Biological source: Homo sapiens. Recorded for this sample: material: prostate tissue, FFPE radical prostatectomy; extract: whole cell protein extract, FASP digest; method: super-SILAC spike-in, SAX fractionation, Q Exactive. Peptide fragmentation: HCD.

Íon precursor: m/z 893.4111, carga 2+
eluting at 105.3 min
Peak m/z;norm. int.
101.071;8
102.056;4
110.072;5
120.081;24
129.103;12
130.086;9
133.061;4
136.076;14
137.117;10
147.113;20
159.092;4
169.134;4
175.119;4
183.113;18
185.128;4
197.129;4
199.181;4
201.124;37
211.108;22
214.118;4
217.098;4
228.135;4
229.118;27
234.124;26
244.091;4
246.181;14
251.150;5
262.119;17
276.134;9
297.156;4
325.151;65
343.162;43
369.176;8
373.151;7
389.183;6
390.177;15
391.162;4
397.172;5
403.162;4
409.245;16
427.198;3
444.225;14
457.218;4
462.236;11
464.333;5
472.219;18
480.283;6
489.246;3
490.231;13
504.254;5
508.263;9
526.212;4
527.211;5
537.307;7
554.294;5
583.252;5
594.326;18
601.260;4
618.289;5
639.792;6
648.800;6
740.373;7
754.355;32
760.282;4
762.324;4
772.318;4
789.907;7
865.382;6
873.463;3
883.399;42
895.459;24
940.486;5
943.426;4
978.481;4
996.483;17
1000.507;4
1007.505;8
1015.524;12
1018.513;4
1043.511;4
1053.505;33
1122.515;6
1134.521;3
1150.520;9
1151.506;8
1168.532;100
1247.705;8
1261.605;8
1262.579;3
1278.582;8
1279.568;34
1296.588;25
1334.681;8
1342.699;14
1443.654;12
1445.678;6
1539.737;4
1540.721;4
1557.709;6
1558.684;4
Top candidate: EVNFQN(deam)GIEC(cam)GGAYVK
How sure: 0.99
Modifications: deamidation on N6 and carbamidomethylation on C10; Elemental formula: C77H116N20O27S; Monoisotopic mass: 1784.8040 Da; Precursor mass error: +2.1 ppm; Matched intensity: 72%; Bonds covered: 14 of 15; Neutral mass: 1784.808 Da
Fragment matches: immonium Q 101.071, a1 102.056, immonium F 120.081, y1-H2O 129.103, y1-NH3 130.086, immonium Y 136.076, y1 147.113, a2 201.124, b2-H2O 211.108, internal VN 214.118, b2 229.118, internal NF-CO 234.124, internal QN(deam) 244.091, y2 246.181, internal NF 262.119, internal FQ 276.134, b3-H2O 325.151, b3 343.162, internal NFQ 390.177, internal FQN(deam) 391.162, y3 409.245, a4 462.236, b4-H2O 472.219, y4 480.283, internal VNFQ 489.246, b4 490.231, y5 537.307, y6 594.326, b5-NH3 601.260, b5 618.289, y12-H2O²⁺ 639.792, y12²⁺ 648.800, y7 754.355, y8-H2O 865.382, y8 883.399, y9-H2O 978.481, y9 996.483, y10 1053.505, y11-H2O 1150.520, y11-NH3 1151.506, y11 1168.532, y12-H2O 1278.582, y12-NH3 1279.568, y12 1296.588, y13 1443.654, y14 1557.709